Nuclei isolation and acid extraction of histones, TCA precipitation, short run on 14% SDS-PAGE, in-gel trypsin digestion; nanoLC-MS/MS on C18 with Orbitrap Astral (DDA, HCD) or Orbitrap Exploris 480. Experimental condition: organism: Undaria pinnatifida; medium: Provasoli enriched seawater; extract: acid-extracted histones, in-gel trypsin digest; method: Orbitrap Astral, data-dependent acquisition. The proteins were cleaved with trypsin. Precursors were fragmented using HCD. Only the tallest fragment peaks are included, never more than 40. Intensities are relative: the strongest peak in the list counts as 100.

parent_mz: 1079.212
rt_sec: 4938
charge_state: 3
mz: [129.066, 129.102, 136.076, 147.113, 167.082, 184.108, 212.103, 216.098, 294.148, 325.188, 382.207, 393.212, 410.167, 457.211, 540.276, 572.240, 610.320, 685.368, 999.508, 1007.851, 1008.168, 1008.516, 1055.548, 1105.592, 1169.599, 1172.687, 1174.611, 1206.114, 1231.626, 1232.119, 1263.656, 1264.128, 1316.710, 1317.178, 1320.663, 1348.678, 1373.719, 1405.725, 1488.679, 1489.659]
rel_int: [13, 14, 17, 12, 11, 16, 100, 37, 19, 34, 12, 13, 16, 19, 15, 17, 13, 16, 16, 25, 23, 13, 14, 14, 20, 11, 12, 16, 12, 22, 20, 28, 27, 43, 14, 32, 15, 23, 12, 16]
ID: TNPNLGLDTEALSLATPSRNN[Deamidated]ITGLVDYM[Oxidation]K
Reliability: 50%
Other contenders: TNPNLGLDTEALSLATPSRN[Deamidated]NITGLVDYM[Oxidation]K (30%)
Measured neutral mass: 3234.614 Da
Peak assignments, taking the likeliest candidate: y1-H2O = 129.10; immonium Y = 136.08; y1 = 147.11; b2 = 216.10; y2 = 294.15; internal PNL = 325.19; internal PNLG = 382.21; y3-CH4SO = 393.21; b4-NH3 = 410.17; y3 = 457.21; b5 = 540.28; y4 = 572.24; internal PNLGLD = 610.32; y9 = 1055.55; y22++ = 1206.11; y25++ = 1348.68